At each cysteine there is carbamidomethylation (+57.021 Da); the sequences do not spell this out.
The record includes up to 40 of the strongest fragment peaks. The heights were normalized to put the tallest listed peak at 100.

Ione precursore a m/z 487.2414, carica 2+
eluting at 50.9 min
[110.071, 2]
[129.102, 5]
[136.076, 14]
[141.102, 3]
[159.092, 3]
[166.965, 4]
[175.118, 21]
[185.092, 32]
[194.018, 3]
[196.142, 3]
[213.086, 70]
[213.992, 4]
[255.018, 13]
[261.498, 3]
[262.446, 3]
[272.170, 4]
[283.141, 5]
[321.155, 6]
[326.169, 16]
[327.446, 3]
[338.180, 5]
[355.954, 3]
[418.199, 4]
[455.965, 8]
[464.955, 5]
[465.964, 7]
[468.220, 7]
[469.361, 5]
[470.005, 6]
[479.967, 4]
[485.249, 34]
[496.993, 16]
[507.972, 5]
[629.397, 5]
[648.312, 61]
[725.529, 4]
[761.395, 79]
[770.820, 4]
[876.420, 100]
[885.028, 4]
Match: PDLYFYR, probability 99%
Modified residues: none
Molecular formula: C48H64N10O12
Calculated monoisotopic mass: 972.4705 Da
Precursor mass error: -2.3 ppm
Matched intensity: 77%
Order not shown by the fragments: none
Annotation: {"136.076": "imm(Y)", "175.118": "y1", "185.092": "a2", "213.086": "b2", "321.155": "y2-NH3", "326.169": "b3", "338.180": "y2", "468.220": "y3-NH3", "485.249": "y3", "648.312": "y4", "761.395": "y5", "876.420": "y6"}

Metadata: organism=Homo sapiens. Frag. method: HCD.